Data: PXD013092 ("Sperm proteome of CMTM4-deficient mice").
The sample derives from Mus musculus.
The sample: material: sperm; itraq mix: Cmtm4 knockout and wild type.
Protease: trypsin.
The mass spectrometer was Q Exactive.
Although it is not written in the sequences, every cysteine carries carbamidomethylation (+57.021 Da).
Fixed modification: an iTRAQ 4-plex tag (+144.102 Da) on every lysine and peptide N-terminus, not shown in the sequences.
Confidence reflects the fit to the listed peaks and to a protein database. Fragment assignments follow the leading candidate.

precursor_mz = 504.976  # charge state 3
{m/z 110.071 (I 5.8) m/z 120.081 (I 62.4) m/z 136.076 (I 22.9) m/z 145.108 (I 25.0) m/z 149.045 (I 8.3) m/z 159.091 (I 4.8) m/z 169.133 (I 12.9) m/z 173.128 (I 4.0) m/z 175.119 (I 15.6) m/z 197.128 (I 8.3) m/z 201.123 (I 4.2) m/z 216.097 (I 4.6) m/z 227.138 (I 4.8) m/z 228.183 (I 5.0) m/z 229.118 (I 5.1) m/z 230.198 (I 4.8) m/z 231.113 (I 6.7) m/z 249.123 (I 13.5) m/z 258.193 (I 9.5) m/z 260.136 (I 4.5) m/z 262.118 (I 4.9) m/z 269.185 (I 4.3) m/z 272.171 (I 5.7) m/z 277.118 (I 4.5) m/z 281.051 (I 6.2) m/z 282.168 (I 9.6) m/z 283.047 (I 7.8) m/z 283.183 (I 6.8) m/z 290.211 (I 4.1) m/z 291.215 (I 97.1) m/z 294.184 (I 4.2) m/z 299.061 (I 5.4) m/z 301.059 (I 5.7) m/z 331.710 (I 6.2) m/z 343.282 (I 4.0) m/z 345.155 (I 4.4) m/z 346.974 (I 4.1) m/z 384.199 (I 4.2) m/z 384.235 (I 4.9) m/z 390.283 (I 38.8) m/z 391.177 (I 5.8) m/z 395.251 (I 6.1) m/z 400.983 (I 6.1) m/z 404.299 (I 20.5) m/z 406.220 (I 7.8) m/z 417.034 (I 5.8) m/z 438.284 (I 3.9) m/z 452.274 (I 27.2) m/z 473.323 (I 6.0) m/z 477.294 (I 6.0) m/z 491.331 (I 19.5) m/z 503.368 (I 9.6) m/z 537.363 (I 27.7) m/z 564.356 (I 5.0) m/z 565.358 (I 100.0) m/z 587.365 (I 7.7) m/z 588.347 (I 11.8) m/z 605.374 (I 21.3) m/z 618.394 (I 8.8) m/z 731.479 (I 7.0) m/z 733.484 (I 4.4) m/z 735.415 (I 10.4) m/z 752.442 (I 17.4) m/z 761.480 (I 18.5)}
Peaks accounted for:
- 291.215: y1
- 390.283: y2
- 491.331: y3
- 605.374: y4
- 752.442: y5
- 282.168: b1
- 395.251: b2
- 452.274: b3
- 565.358: b4
- 283.183: b4^2+
- 331.710: b5^2+
- 761.480: b6
- 473.323: y3-H2O
- 587.365: y4-H2O
- 588.347: y4-NH3
- 294.184: y4-H2O^2+
- 735.415: y5-NH3
- 537.363: a4
- 733.484: a6
- 169.133: int PV-CO
- 173.128: int TV-CO
- 197.128: int PV
- 201.123: int TV
- 216.097: int NT
- 262.118: int FN
- 110.071: H immonium
- 120.081: F immonium
- 145.108: cleaved tag
Candidate peptides:
1. HLGLPVFNTVK (confidence 99%)
Chemical formula: C66[13C]6H117N17[15N]2O16
Share of listed intensity explained: 69%
Bond coverage: 10 of 10
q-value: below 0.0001
Source protein: Succinate--CoA ligase [ADP/GDP-forming] subunit alpha, mitochondrial (Suclg1, Q9WUM5)
Precursor neutral mass: 1511.906 Da
Order not shown by the fragments: none